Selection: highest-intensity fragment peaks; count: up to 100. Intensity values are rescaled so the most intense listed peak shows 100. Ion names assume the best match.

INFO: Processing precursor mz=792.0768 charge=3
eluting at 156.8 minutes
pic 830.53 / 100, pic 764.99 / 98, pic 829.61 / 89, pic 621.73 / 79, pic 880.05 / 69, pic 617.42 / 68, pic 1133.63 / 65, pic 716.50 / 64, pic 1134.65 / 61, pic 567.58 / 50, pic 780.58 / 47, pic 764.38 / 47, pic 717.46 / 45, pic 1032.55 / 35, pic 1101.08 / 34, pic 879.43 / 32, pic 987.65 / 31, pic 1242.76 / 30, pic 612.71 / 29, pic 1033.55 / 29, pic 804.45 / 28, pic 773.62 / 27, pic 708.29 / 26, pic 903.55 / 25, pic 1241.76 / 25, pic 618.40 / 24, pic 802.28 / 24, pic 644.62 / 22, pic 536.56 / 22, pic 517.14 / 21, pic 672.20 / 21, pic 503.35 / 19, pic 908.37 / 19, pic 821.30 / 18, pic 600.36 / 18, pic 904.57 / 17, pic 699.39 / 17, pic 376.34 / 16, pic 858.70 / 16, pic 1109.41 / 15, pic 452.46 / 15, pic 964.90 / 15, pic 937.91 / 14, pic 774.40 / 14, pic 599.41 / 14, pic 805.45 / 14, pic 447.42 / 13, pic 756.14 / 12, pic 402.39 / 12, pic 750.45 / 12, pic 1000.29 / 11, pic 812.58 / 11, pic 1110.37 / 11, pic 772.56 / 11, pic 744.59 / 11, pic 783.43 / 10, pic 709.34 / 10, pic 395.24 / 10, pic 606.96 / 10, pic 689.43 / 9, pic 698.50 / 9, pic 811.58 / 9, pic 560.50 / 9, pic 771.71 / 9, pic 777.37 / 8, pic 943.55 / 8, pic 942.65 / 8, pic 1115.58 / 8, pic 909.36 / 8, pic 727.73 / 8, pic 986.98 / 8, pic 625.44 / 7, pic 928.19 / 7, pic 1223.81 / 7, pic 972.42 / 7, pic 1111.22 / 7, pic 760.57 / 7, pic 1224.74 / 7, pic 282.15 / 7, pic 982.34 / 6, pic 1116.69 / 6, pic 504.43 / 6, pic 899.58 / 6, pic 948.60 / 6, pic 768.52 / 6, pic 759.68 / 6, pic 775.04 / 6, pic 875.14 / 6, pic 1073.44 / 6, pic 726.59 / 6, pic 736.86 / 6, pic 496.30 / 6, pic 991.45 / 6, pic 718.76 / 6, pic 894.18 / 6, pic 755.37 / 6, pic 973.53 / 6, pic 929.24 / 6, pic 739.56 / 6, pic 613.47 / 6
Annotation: 402.39 y3 +NLR, 503.35 y4 +T, 617.42 y5 +N, 716.50 y6 +V, 829.61 y7 +L, 942.65 y8 +I, 1241.76 y11 +PDS, 621.73 y11++, 672.20 y12++ +T, 689.43 b4, 804.45 b5 +D, 903.55 b6 +V, 1032.55 b7 +E, 1133.63 b8 +T, 773.62 b12++, 879.43 b14++ +LV, 986.98 b16++ +NT, 599.41 y5-H2O, 600.36 y5-NH3, 698.50 y6-H2O, 811.58 y7-H2O, 812.58 y7-NH3, 948.60 y17-H2O++, 1115.58 b8-H2O, 606.96 b9-H2O++, 764.38 b12-H2O++, 504.43 y4 iso1, 618.40 y5 iso1, 805.45 b5 iso1, 904.57 b6 iso1, 1033.55 b7 iso1, 1116.69 b8-H2O iso1
Proposed peptides:
1. [+229.1629]-C[+57.0215]ADIDVETPDSILVNTNLR	almost certain, 99%
Formula: C97[13C]4H169N26[15N]O36S; Calculated mass: 2373.2049 Da; Backbone bonds with an ion: 11 of 18; Organism: Homo sapiens; Measured neutral mass: 2373.209 Da; Order not shown by the fragments: C1-I4, P9-S11, N17-R19

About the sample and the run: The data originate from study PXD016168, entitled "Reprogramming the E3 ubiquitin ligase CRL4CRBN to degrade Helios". The sample originates from Homo sapiens. Sample conditions: run type: fraction series; strain: Jurkat; material: cells; health: T-cell acute lymphoblastic leukemia cell line; time: 4 hours; tmt channels: vehicle (DMSO) x3, ALV1 1 µM, ALV2 1 µM; fraction: 17. The sample was digested using trypsin. Which instrument and fragmentation? Orbitrap Fusion Lumos and CID. The fragment scans are low resolution (about ±0.5 m/z).